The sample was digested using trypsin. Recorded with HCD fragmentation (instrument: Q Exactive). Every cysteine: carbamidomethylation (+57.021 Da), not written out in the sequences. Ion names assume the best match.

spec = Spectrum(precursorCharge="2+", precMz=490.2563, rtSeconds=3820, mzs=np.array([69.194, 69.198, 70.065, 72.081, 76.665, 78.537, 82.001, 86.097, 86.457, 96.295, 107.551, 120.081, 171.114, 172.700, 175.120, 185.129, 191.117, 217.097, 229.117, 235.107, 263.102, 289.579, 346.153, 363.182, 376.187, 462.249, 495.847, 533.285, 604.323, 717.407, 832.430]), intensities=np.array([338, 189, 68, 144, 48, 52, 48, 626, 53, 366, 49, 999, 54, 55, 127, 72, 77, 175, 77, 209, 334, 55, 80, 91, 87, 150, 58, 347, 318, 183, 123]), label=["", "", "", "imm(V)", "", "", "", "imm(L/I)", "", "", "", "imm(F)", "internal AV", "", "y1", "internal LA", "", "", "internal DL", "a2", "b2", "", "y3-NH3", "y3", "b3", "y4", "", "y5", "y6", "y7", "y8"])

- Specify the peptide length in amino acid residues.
  Residues: 9.

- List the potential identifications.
  1) FDLAAVMGR (prob. 99%)